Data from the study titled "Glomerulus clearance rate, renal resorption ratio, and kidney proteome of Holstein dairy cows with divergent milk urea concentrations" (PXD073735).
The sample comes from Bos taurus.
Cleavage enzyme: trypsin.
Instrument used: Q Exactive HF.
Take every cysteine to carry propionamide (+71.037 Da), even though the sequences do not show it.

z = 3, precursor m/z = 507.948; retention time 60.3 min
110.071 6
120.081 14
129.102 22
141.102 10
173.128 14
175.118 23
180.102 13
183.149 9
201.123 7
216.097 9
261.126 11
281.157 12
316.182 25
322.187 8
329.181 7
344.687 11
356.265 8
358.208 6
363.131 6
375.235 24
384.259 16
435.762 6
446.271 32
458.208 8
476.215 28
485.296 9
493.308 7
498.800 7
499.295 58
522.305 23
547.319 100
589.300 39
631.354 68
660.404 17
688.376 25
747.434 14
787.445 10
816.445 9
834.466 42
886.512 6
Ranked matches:
1) LM[+15.9949]SQIVSSITASLR, 99%
Modifications: oxidation on M2 | Calculated monoisotopic mass: 1520.8232 Da | Intensity explained: 59% | Bond coverage: 10 of 13 | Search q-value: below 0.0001 | Stretches of unproven order: L1-M2, S3-Q4, S12-L13
Interpreted peaks:
110.071 6 n/a
120.081 14 n/a
129.102 22 n/a
141.102 10 n/a
173.128 14 int SI-CO
175.118 23 y1
180.102 13 n/a
183.149 9 n/a
201.123 7 int SI
216.097 9 int SQ
261.126 11 b2
281.157 12 n/a
316.182 25 n/a
322.187 8 n/a
329.181 7 int SQI
344.687 11 n/a
356.265 8 n/a
358.208 6 y3-NH3
363.131 6 int M[+15.9949]SQ
375.235 24 y3
384.259 16 n/a
435.762 6 n/a
446.271 32 y4
458.208 8 b4-H2O
476.215 28 b4
485.296 9 n/a
493.308 7 n/a
498.800 7 n/a
499.295 58 n/a
522.305 23 n/a
547.319 100 y5
589.300 39 b5
631.354 68 y12^2
660.404 17 y6
688.376 25 n/a
747.434 14 y7
787.445 10 n/a
816.445 9 n/a
834.466 42 y8
886.512 6 n/a